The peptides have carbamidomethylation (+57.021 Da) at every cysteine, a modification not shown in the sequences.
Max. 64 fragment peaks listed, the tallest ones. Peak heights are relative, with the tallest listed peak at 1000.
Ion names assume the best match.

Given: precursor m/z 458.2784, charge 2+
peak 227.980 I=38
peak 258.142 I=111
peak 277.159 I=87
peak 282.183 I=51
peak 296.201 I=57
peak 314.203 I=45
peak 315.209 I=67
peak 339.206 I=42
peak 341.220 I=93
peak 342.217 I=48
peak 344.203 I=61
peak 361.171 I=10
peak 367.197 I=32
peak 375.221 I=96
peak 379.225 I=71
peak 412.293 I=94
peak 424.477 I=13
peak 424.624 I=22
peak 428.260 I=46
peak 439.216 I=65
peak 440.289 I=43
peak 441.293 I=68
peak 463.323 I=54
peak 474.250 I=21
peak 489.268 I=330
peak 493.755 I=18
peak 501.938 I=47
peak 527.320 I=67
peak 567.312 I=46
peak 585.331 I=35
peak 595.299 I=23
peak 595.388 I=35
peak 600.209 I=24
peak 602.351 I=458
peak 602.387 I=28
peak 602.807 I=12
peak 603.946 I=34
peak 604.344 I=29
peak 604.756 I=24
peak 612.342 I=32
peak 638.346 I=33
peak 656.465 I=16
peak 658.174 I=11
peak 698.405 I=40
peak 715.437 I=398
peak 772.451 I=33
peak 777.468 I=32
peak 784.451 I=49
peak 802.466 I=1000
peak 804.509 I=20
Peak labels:
258.142: y(2)-H2O
296.201: b(3)-H2O
314.203: b(3)
341.220: int. ILN
375.221: y(3)
440.289: int. ILNV
489.268: y(4)
585.331: y(5)-NH3
602.351: y(5)
698.405: y(6)-NH3
715.437: y(6)
784.451: y(7)-H2O
802.466: y(7)
Likeliest peptide: ISILNVEK
How sure: secure
Share of listed intensity explained: 65%; Cleavages seen: 5 of 7; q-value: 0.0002; Protein's organism: Brucella abortus; Order not shown by the fragments: V6-K8

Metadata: The sample analysed here came from Brucella abortus. Sample details: material: cell lysate; extract: Strep-tag affinity pull-down of MpcA (MagStrep XT beads). Digestion of the proteins employed trypsin. Mass spectrometer used: timsTOF Pro.